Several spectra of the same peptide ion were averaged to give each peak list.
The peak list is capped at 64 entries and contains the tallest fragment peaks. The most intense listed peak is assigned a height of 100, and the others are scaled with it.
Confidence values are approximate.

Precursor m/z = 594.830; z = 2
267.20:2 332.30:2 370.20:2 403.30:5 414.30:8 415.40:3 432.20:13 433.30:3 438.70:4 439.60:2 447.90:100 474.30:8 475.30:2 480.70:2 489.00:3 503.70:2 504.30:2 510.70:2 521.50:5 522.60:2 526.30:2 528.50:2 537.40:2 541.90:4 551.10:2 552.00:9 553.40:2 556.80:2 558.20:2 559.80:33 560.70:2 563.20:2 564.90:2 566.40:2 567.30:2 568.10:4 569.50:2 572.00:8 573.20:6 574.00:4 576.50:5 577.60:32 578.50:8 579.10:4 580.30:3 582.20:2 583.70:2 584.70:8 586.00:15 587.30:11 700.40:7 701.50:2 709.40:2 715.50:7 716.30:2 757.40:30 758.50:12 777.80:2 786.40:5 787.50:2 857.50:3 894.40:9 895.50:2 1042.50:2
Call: FFHGLLAANAK [confident]
Modifications: none; Elemental formula: C57H85N15O13; Theoretical neutral mass: 1187.6451 Da; Intensity explained: 56%; Bonds covered: 8 of 10
Matched peaks:
267.20 2 ?
332.30 2 ?
370.20 2 ?
403.30 5 y(4)
414.30 8 b(3)-H2O
415.40 3 b(3)-H2O M+1
432.20 13 b(3)
433.30 3 b(3) M+1
438.70 4 ?
439.60 2 ?
447.90 100 y(9) 2+
474.30 8 y(5)
475.30 2 y(5) M+1
480.70 2 ?
489.00 3 ?
503.70 2 ?
504.30 2 ?
510.70 2 ?
521.50 5 ?
522.60 2 ?
526.30 2 ?
528.50 2 ?
537.40 2 ?
541.90 4 ?
551.10 2 ?
552.00 9 ?
553.40 2 ?
556.80 2 ?
558.20 2 ?
559.80 33 ?
560.70 2 ?
563.20 2 ?
564.90 2 ?
566.40 2 ?
567.30 2 ?
568.10 4 ?
569.50 2 ?
572.00 8 ?
573.20 6 ?
574.00 4 ?
576.50 5 ?
577.60 32 ?
578.50 8 ?
579.10 4 ?
580.30 3 ?
582.20 2 ?
583.70 2 ?
584.70 8 ?
586.00 15 prec-H2O 2+
587.30 11 y(6)
700.40 7 y(7)
701.50 2 y(7) M+1
709.40 2 ?
715.50 7 b(6)
716.30 2 ?
757.40 30 y(8)
758.50 12 y(8) M+1
777.80 2 ?
786.40 5 b(7)
787.50 2 b(7) M+1
857.50 3 b(8)
894.40 9 y(9)
895.50 2 y(9) M+1
1042.50 2 b(10)

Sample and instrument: The sample was obtained from Rattus norvegicus. Note that fragmentation was by CID. Fragment m/z values are accurate only to about 0.5.